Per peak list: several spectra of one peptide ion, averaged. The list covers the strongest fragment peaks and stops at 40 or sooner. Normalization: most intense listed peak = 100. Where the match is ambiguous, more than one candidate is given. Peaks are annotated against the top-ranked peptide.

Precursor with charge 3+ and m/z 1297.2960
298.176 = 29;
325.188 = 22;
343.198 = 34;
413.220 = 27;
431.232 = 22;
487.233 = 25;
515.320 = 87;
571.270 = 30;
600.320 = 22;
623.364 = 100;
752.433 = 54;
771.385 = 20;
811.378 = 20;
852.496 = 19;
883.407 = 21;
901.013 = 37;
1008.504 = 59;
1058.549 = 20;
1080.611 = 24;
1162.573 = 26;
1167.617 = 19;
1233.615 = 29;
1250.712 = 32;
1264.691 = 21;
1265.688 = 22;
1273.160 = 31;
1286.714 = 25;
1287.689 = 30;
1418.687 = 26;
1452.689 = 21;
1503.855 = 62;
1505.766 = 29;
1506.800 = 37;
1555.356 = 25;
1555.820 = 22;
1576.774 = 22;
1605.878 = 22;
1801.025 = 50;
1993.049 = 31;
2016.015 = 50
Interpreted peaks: 343.198 = internal-GITA, 413.220 = y3, 431.232 = internal-PFSV, 623.364 = y5, 811.378 = b8-H2O, 1008.504 = y20++, 1273.160 = y25++, 1418.687 = y13, 1576.774 = y15, 2016.015 = y20
Best candidate: GGEELETLC(cam)N(deam)AGIPFSVVPGITAASGC(cam)SAYSGIPLTHR, probability 60%

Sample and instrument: The sample material stems from Escherichia coli. Fragmented by HCD.